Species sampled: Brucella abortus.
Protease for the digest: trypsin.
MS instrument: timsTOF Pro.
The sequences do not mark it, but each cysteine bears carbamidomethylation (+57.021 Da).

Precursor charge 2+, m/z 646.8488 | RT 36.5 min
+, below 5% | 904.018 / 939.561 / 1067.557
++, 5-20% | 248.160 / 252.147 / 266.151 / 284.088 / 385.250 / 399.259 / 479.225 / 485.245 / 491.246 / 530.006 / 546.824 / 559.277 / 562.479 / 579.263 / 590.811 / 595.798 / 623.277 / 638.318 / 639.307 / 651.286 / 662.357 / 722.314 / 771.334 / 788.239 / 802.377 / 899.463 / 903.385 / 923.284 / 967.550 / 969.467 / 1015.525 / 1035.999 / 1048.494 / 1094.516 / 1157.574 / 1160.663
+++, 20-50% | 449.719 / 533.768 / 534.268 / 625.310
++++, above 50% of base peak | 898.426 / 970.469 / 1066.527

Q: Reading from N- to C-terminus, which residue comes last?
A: Residue: lysine (K).

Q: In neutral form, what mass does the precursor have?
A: That works out to 1291.683 Da: (m/z − 1.00728) × 2.

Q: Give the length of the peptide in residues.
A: A total of 11 residues.

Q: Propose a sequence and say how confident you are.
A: LLPAPYFNETK - firm

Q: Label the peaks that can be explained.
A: y2+ (248.160); int(PAP) (266.151); y7++ (449.719); int(APYF) (479.225); y8++ (485.245); y4+ (491.246); y9++ (533.768); y9++ isotope (534.268); y5+ (638.318); y7+ (898.426); b8-NH3+ (899.463); y8+ (969.467); y9-H2O+ (1048.494); y9+ (1066.527)

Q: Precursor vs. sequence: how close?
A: Against the calculated m/z of 646.8479, the error is +1.4 ppm.

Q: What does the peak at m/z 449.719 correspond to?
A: The ion y7++ gives the peak at m/z 449.719; it corresponds to the last 7 residues (PYFNETK), charge 2+.